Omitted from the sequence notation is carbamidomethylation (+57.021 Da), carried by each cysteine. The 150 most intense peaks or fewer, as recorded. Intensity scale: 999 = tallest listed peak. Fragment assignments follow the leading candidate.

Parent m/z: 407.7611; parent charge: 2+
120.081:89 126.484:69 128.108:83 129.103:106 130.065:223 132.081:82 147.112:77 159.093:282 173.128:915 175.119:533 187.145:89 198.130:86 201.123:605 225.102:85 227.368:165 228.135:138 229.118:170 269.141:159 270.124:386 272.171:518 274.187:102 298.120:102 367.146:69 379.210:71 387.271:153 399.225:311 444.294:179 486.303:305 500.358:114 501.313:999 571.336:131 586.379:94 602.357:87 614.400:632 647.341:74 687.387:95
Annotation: 173.128 = a2, 175.119 = y1, 201.123 = b2, 274.187 = y2, 387.271 = y3, 500.358 = y4, 614.400 = y5
Ranked matches: {"TVNLLVR": 0.98}
Chemical formula: C36H67N11O10
Calculated monoisotopic mass: 813.5072 Da
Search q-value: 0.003
Protein match: MAM domain-containing glycosylphosphatidylinositol anchor protein 1 (MDGA1, Q8NFP4)
Position in protein: 321-327
Taxon: Homo sapiens
Residues the ladder does not order: T1-V2

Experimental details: The sample analysed here came from Homo sapiens. The sample: strain: ARPE-19; material: late endosomes; genotype: wild type. Digestion enzyme: trypsin. MS used: Q Exactive HF.